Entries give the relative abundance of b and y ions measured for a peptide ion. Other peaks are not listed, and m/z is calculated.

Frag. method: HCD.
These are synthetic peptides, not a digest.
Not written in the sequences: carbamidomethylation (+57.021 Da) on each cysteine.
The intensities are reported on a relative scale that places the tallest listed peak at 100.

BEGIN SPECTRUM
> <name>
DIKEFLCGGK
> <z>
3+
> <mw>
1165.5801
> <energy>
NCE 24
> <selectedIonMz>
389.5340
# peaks
147.113 / 8 (y1)
204.134 / 10 (y2)
211.097 / 12 (y4++)
229.118 / 6 (b2)
261.156 / 38 (y3)
267.639 / 4 (y5++)
357.213 / 3 (b3)
421.186 / 100 (y4)
469.742 / 44 (y8++)
486.256 / 12 (b4)
526.284 / 2 (y9++)
534.270 / 13 (y5)
633.324 / 46 (b5)
681.339 / 10 (y6)
746.408 / 6 (b6)
810.381 / 10 (y7)
END SPECTRUM

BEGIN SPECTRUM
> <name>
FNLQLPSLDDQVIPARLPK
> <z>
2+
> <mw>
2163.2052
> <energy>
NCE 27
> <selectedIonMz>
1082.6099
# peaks
147.113 / 4 (y1)
244.166 / 5 (y2)
262.119 / 28 (b2)
375.203 / 19 (b3)
503.261 / 25 (b4)
513.351 / 4 (y4)
616.345 / 24 (b5)
681.441 / 73 (y6)
774.941 / 23 (y14++)
794.525 / 13 (y7)
831.483 / 16 (y15++)
893.593 / 5 (y8)
895.512 / 4 (y16++)
952.054 / 9 (y17++)
1009.557 / 4 (b18++)
1021.652 / 14 (y9)
1136.679 / 13 (y10)
1251.706 / 8 (y11)
1451.822 / 7 (y13)
1483.779 / 9 (b13)
1548.874 / 100 (y14)
1921.054 / 4 (b17)
END SPECTRUM

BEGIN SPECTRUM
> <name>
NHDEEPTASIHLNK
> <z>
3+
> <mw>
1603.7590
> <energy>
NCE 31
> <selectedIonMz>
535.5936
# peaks
147.113 / 9 (y1)
252.109 / 35 (b2)
256.153 / 12 (y4++)
261.156 / 16 (y2)
312.695 / 3 (y5++)
313.114 / 2 (b5++)
356.211 / 10 (y6++)
361.641 / 4 (b6++)
367.136 / 8 (b3)
374.240 / 15 (y3)
391.730 / 9 (y7++)
412.164 / 7 (b7++)
447.683 / 1 (b8++)
490.780 / 21 (y9++)
491.199 / 2 (b9++)
496.179 / 19 (b4)
511.299 / 37 (y4)
616.271 / 5 (b11++)
624.383 / 15 (y5)
625.221 / 100 (b5)
672.813 / 3 (b12++)
677.336 / 4 (y12++)
711.415 / 41 (y6)
729.834 / 6 (b13++)
782.452 / 43 (y7)
823.322 / 8 (b7)
883.500 / 20 (y8)
894.359 / 4 (b8)
980.552 / 13 (y9)
981.391 / 3 (b9)
1094.475 / 2 (b10)
END SPECTRUM

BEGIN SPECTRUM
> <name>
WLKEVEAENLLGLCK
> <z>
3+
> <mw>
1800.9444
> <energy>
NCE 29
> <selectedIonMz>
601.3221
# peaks
147.113 / 8 (y1)
295.670 / 3 (y5++)
300.171 / 6 (b2)
307.143 / 35 (y2)
352.212 / 1 (y6++)
393.213 / 4 (b6++)
420.228 / 13 (y3)
428.732 / 4 (b7++)
477.249 / 100 (y4)
493.253 / 6 (b8++)
509.273 / 1 (y9++)
550.275 / 19 (b9++)
557.308 / 11 (b4)
590.333 / 92 (y5)
606.817 / 8 (b10++)
656.377 / 8 (b5)
703.417 / 20 (y6)
751.898 / 5 (y13++)
785.419 / 13 (b6)
808.440 / 1 (y14++)
817.460 / 26 (y7)
828.427 / 3 (b14++)
856.456 / 12 (b7)
946.503 / 7 (y8)
985.499 / 15 (b8)
1017.540 / 5 (y9)
1099.542 / 22 (b9)
1146.582 / 1 (y10)
1212.626 / 6 (b10)
1374.693 / 1 (y12)
END SPECTRUM

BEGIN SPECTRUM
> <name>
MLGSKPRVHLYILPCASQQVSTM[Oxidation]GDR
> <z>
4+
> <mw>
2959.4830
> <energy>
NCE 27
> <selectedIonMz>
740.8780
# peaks
175.119 / 6 (y1)
245.132 / 4 (b2)
298.129 / 1 (y5++)
341.645 / 2 (y6++)
347.167 / 8 (y3)
391.179 / 3 (y7++)
455.208 / 2 (y8++)
465.936 / 1 (b12+++)
494.203 / 7 (y4)
503.631 / 4 (b13+++)
517.280 / 2 (b5)
519.238 / 2 (y9++)
535.981 / 2 (b14+++)
560.326 / 3 (b10++)
562.754 / 2 (y10++)
589.325 / 1 (b15+++)
595.250 / 13 (y5)
613.004 / 3 (b16+++)
641.858 / 11 (b11++)
642.015 / 10 (b17+++)
682.282 / 75 (y6)
684.701 / 7 (b18+++)
698.400 / 37 (b12++)
726.814 / 5 (y13++)
727.387 / 18 (b19+++)
754.942 / 100 (b13++)
760.410 / 4 (b20+++)
781.351 / 41 (y7)
783.356 / 5 (y14++)
803.469 / 4 (b14++)
883.484 / 16 (b15++)
909.409 / 30 (y8)
919.002 / 26 (b16++)
962.518 / 11 (b17++)
1026.548 / 11 (b18++)
1037.468 / 6 (y9)
1090.577 / 6 (b19++)
1124.500 / 6 (y10)
1195.537 / 1 (y11)
1395.793 / 2 (b12)
1508.877 / 9 (b13)
END SPECTRUM

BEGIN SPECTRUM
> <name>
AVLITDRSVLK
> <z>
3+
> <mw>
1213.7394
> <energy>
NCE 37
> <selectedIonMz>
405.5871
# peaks
147.113 / 41 (y1)
171.113 / 35 (b2)
260.197 / 12 (y2)
284.197 / 2 (b3)
301.703 / 2 (y5++)
409.740 / 9 (y7++)
446.297 / 2 (y4)
466.282 / 12 (y8++)
522.824 / 3 (y9++)
602.398 / 16 (y5)
717.425 / 9 (y6)
818.473 / 100 (y7)
931.557 / 31 (y8)
END SPECTRUM

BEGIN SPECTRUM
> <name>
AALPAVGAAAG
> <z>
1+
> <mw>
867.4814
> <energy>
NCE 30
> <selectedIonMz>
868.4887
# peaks
143.081 / 10 (b2)
256.166 / 21 (b3)
353.218 / 20 (b4)
424.255 / 59 (b5)
445.241 / 37 (y6)
523.324 / 44 (b6)
580.345 / 36 (b7)
613.330 / 100 (y8)
651.382 / 56 (b8)
722.420 / 48 (b9)
726.414 / 11 (y9)
793.457 / 15 (b10)
END SPECTRUM

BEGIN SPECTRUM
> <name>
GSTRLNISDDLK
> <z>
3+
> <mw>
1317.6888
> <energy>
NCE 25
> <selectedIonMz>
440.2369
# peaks
145.061 / 13 (b2)
147.113 / 11 (y1)
201.608 / 1 (b4++)
260.197 / 37 (y2)
289.145 / 7 (y5++)
315.172 / 5 (b6++)
345.687 / 4 (y6++)
371.714 / 3 (b7++)
375.224 / 8 (y3)
402.210 / 5 (b4)
415.230 / 3 (b8++)
490.251 / 25 (y4)
515.294 / 6 (b5)
537.301 / 8 (y9++)
577.283 / 100 (y5)
587.825 / 86 (y10++)
629.337 / 48 (b6)
631.341 / 6 (y11++)
690.367 / 17 (y6)
742.421 / 7 (b7)
804.410 / 3 (y7)
917.494 / 1 (y8)
END SPECTRUM

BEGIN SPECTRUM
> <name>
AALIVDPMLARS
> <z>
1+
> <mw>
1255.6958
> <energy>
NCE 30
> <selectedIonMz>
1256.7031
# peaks
256.166 / 2 (b3)
369.250 / 1 (b4)
674.365 / 100 (y6)
1151.661 / 1 (b11)
END SPECTRUM

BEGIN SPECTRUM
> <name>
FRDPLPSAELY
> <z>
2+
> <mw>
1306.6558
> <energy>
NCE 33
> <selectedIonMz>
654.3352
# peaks
182.081 / 36 (y1)
295.165 / 19 (y2)
304.177 / 2 (b2)
363.700 / 4 (b6++)
407.216 / 4 (b7++)
419.204 / 8 (b3)
442.735 / 13 (b8++)
507.256 / 8 (b9++)
629.341 / 52 (b5)
679.330 / 6 (y6)
726.393 / 3 (b6)
813.425 / 11 (b7)
884.462 / 24 (b8)
1013.505 / 100 (b9)
1126.589 / 9 (b10)
END SPECTRUM